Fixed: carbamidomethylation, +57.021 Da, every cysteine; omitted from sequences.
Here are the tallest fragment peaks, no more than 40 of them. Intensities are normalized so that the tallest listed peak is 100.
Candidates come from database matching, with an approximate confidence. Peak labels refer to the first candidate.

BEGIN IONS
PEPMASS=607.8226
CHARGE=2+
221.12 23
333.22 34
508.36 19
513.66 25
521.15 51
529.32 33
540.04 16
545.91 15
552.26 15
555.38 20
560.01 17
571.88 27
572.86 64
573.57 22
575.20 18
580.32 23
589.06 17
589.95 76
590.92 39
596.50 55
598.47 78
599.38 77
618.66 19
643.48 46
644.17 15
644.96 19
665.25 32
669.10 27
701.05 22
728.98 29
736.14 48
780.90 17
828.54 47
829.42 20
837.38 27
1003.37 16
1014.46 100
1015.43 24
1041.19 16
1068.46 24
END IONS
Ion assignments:
  333.22 y3
  529.32 y5
  643.48 y6
  828.54 y8
  1014.46 y10
  1068.46 b11
  555.38 y11-H2O(2+) or b6-NH3
  598.47 p-H2O(2+)
  829.42 y8+i
  1015.43 y10+i
Potential peptides:
1) SIGENANPVSVK: 0.99
Mods: none
Molecular formula: C51H87N15O19
Mass error: +0.3 ppm
Share of listed intensity explained: 33%
Bonds covered: 6 of 11
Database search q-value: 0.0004
Protein match: Photosystem I reaction center subunit II, chloroplastic (KP509_14G082100, A0A8T2TBF8)
Taxon: Ceratopteris richardii
Neutral mass: 1213.631 Da
Order taken from the database: S1-I2, G3-E4, N5-A6, P8-V9, S10-V11

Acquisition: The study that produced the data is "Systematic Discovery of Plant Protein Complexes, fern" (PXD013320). Organism: Ceratopteris richardii. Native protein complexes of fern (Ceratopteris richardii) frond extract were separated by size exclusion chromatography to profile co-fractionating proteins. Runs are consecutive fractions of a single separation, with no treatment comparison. Experimental condition: run type: fraction series; material: frond extract; extract: native extract, size exclusion chromatography. The peptides come from proteins digested with trypsin. Which instrument? Orbitrap Fusion. MS2 resolution: low (0.5 m/z tolerance).